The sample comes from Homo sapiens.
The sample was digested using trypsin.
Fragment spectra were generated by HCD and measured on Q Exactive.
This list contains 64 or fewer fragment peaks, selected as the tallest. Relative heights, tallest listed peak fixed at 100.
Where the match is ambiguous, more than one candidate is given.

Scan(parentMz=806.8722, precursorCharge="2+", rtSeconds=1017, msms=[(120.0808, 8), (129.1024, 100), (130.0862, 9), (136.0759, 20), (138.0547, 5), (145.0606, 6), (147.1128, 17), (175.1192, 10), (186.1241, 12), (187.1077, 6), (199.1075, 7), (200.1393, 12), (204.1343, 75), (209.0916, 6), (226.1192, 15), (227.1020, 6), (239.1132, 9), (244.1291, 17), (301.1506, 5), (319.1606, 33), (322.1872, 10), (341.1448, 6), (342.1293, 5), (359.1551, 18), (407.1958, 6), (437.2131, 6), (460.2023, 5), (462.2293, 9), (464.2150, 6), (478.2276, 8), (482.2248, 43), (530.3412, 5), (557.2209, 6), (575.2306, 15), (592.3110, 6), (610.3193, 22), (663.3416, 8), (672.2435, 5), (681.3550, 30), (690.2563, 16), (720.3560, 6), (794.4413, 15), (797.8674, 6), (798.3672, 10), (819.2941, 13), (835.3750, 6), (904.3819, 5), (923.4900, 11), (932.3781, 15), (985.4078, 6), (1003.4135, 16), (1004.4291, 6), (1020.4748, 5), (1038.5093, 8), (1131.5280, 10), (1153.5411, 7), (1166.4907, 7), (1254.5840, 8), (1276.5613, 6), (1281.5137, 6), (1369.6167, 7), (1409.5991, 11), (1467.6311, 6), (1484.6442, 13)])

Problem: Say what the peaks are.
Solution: 147.1128 = y1 +K | 204.1343 = y2 +G | 319.1606 = y3 +D | 482.2248 = y4 +Y | 610.3193 = y5 +K | 681.3550 = y6 +A | 794.4413 = y7 +I | 923.4900 = y8 +E | 1038.5093 = y9 +D | 1153.5411 = y10 +D | 1254.5840 = y11 +T | 1369.6167 = y12 +D | 1484.6442 = y13 +D | 244.1291 = b2 +KD | 359.1551 = b3 +D | 460.2023 = b4 +T | 575.2306 = b5 +D | 690.2563 = b6 +D | 819.2941 = b7 +E | 932.3781 = b8 +I | 1003.4135 = b9 +A | 1131.5280 = b10 +K | 1409.5991 = b12 +YD | 129.1024 = y1-H2O | 130.0862 = y1-NH3 | 186.1241 = y2-H2O | 187.1077 = y2-NH3 | 301.1506 = y3-H2O | 464.2150 = y4-H2O | 592.3110 = y5-H2O | 663.3416 = y6-H2O | 226.1192 = b2-H2O | 227.1020 = b2-NH3 | 341.1448 = b3-H2O | 342.1293 = b3-NH3 | 557.2209 = b5-H2O | 672.2435 = b6-H2O | 985.4078 = b9-H2O | 1276.5613 = b11-H2O | 797.8674 = parent-H2O++ | 798.3672 = parent-NH3++ | 200.1393 = int AK | 478.2276 = int AKYD | 136.0759 = imm. Y

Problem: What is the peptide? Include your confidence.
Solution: {"KDDTDDEIAKYDGK": "almost certain"}

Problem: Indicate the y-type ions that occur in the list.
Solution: y1, y2, y3, y4, y5, y6, y7, y8, y9, y10, y11, y12 and y13.

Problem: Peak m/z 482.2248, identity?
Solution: mz=482.2248; ion=y4; description=the last 4 residues (YDGK), charge 1+

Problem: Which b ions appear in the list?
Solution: b2, b3, b4, b5, b6, b7, b8, b9, b10 and b12.

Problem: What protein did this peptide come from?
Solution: Calnexin (CANX, P27824), residues 90 to 103.